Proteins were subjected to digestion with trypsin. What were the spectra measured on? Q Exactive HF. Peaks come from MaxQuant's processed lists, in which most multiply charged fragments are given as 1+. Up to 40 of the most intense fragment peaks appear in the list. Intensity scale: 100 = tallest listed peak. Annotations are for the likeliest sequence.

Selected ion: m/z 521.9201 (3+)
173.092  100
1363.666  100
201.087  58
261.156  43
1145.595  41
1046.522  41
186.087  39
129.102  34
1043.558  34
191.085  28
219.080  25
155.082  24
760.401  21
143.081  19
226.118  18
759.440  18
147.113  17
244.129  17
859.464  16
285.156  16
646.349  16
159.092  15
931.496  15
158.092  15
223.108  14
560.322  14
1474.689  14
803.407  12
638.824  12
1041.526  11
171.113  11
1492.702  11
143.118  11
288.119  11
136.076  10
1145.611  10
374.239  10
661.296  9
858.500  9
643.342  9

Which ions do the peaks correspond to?
y1-H2O at 129.102 | y1 at 147.113 | W immonium at 159.092 | a2 at 173.092 | internal-SM-CO at 191.085 | b2 at 201.087 | internal-SM at 219.080 | y2-NH3 at 244.129 | y2 at 261.156 | b3 at 288.119 | y3 at 374.239 | y4 at 560.322 | y10++ at 638.824 | y6 at 803.407 | y7 at 931.496 | y8 at 1046.522 | y9 at 1145.595 | y11 at 1363.666 | y12-H2O at 1474.689 | y12 at 1492.702

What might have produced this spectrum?
AESMVDKNEWINK [near certain, 99%]

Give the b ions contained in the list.
b2 and b3.

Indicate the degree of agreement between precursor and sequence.
That is an error of -0.9 ppm, since the calculated m/z is 521.9206.

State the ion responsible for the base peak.
The identity of the m/z 173.092 peak is a2: the first 2 residues (AE), charge 1+, minus CO.

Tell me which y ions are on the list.
y1, y2, y3, y4, y6, y7, y8, y9, y10, y11 and y12.